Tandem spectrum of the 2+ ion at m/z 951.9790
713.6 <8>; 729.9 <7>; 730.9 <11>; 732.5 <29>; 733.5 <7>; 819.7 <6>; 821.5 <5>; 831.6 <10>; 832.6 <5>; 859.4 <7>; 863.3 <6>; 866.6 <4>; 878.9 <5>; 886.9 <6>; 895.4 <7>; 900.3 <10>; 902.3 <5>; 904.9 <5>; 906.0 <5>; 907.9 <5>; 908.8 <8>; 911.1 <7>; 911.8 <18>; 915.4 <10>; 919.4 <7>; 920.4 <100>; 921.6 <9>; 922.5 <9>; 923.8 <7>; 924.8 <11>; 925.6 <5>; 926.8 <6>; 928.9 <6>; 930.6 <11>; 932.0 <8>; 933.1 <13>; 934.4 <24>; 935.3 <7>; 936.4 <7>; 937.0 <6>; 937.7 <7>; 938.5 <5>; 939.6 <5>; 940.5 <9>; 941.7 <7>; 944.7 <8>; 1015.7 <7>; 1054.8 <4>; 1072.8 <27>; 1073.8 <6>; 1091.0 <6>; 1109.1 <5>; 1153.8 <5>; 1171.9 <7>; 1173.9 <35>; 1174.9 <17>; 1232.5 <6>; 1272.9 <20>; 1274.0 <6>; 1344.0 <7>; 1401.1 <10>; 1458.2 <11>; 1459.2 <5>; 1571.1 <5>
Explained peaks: 732.5 -> y6; 944.7 -> y8 +LV; 1015.7 -> y9 +A; 1173.9 -> y11 +TG; 1272.9 -> y12 +V; 1344.0 -> y13 +A; 1401.1 -> y14 +G; 1571.1 -> y16 +LG; 1171.9 -> b13; 926.8 -> y8-H2O; 713.6 -> b8-NH3; 1153.8 -> b13-H2O; 831.6 -> y7 or b9; 1072.8 -> y10 or b12; 733.5 -> y6 M+1; 1174.9 -> y11 M+1; 1274.0 -> y12 M+1
ID: NAM[Oxidation]LGGAVTGALVSFGEHR
Confidence: 0.99
Calculated mass: 1901.9418 Da
Share of listed intensity explained: 32%
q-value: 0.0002
Protein: Uncharacterized protein (SELMODRAFT_141946, D8QWX3)
Measured neutral mass: 1901.943 Da
Stretches of unproven order: N1-M3, L4-G5, T9-G10, L12-V13, S14-R19

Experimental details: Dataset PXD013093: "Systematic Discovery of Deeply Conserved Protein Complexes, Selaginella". Organism: Selaginella moellendorffii. Sample details: run type: fraction series; material: green tissue; extract: native protein extract, size exclusion chromatography; fraction: SEC fraction 04. Cleavage enzyme: trypsin. Measured on Orbitrap Fusion Lumos. Expect fragment mass errors of up to 0.5 m/z.